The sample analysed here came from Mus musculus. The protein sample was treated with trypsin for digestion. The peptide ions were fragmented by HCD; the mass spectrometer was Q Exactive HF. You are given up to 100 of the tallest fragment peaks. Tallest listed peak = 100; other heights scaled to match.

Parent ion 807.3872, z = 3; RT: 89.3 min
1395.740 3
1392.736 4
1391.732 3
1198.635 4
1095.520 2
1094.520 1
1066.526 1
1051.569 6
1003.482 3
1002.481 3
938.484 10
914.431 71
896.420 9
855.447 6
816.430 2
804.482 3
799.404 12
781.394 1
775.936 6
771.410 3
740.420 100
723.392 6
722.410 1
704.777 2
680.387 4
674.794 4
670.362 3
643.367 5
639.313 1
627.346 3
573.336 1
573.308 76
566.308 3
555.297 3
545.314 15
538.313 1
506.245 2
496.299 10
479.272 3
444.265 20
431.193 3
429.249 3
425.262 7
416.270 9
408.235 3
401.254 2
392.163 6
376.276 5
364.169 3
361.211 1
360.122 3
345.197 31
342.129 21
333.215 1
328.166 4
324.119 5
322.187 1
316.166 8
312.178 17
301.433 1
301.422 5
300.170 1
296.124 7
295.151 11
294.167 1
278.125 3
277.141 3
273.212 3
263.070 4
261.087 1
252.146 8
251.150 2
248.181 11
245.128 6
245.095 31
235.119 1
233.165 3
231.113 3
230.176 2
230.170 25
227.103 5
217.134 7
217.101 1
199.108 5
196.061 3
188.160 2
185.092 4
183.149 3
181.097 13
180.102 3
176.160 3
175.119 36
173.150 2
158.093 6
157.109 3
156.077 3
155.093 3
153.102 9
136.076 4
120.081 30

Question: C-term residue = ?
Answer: Arginine, written R.

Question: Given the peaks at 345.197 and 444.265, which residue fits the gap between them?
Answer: The step is 99.068; valine (V) has residue mass 99.068 and matches it.

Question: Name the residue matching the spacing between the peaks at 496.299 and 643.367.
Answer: gap=147.068; residue=phenylalanine (F); residue mass=147.068

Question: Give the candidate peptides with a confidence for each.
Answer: [+229.1629]-DVEPEDPM[+15.9949]FLM[+15.9949]DPFAIHR
ID confidence: confident, 99%
Competing matches: -

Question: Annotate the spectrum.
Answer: 740.420: y6; 573.308: b3; 914.431: b6; 175.119: y1; 245.095: internal-PM[+15.9949]; 345.197: b1; 120.081: imm. F; 230.170: intact tag; 342.129: internal-PED; 444.265: b2; 312.178: y2; 545.314: a3; 799.404: b5; 295.151: y2-NH3; 496.299: y4; 938.484: y8-CH4SO; 896.420: b6-H2O; 416.270: a2; 316.166: internal-PFA; 217.134: internal-PF-CO; 425.262: y3; 245.128: internal-PF; 1051.569: y9-CH4SO; 158.093: y1-NH3; 855.447: y7; 392.163: internal-PM[+15.9949]F; 723.392: y6-NH3; 643.367: y5; 199.108: internal-EP-CO; 227.103: internal-EP; 324.119: internal-PED-H2O; 263.070: internal-M[+15.9949]D; 1198.635: y10-CH4SO; 771.410: a5; 1003.482: y8 M+1; 670.362: b4; 360.122: internal-DPM[+15.9949]; 1002.481: y8; 555.297: b3-H2O; 408.235: y3-NH3; 429.249: internal-PFAI; 566.308: internal-PFAIH; 431.193: internal-DPFA; 157.109: y1-H2O; 479.272: y4-NH3; 251.150: internal-IH; 294.167: y2-H2O; 1094.520: b8-CH4SO; 781.394: b5-H2O; 217.101: internal-PM[+15.9949]-CO; 322.187: y5²⁺

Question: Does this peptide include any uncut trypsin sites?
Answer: No.

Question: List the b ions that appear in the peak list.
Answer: b1, b2, b3, b4, b5 and b6.